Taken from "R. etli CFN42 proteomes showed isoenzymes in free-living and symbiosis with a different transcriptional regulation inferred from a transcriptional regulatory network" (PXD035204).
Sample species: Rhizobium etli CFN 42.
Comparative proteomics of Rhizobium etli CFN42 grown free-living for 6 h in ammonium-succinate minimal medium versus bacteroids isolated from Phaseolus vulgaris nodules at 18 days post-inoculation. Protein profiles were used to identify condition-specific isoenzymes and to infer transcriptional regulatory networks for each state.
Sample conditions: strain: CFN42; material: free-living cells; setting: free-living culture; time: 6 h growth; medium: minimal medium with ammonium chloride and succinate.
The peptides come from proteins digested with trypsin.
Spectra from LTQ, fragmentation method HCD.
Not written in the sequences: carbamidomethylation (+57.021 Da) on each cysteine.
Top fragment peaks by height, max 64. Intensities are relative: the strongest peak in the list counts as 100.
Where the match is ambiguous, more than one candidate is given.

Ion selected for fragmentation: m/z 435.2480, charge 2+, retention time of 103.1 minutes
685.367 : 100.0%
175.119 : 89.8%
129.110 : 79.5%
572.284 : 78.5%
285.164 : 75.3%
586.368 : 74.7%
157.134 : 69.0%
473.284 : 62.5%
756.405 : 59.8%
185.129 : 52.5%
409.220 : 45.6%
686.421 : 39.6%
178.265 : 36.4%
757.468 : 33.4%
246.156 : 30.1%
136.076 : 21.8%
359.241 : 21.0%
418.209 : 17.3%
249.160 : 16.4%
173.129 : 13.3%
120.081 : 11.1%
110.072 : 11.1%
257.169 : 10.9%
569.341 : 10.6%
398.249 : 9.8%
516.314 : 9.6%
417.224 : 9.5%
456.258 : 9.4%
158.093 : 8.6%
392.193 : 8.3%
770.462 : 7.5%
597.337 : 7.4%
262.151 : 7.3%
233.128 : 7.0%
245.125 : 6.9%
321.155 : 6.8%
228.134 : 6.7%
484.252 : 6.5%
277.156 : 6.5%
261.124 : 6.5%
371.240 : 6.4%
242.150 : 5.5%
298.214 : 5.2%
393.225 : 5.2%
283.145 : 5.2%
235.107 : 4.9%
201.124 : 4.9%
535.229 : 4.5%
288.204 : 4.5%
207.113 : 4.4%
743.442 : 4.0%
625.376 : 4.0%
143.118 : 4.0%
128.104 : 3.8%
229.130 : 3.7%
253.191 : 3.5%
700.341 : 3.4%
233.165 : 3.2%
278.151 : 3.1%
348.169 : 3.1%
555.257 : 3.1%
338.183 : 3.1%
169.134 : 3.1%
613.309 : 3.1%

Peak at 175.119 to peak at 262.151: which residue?
The step is 87.032; serine (S) has residue mass 87.032 and matches it.

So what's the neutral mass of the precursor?
868.481 Da = 2 × (m/z − 1.00728).

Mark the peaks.
  175.12 y1 +R
  262.15 y2 +S
  409.22 y3 +F
  572.28 y4 +Y
  685.37 y5 +L
  756.41 y6 +A
  185.13 b2 +LA
  298.21 b3 +L
  158.09 y1-NH3
  245.13 y2-NH3
  392.19 y3-NH3
  555.26 y4-NH3
  157.13 a2
  207.11 int FS-CO
  235.11 int FS
  249.16 int LY-CO
  277.16 int LY
  120.08 imm(F)
  136.08 imm(Y)

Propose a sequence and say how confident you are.
LALYFSR, near certain, 99%

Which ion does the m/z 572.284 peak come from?
That's y4 at m/z 572.284, in other words the last 4 residues (YFSR), charge 1+.

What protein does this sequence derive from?
Hypothetical conserved protein (RHE_CH00897, Q2KBS8), residues 1013 to 1019.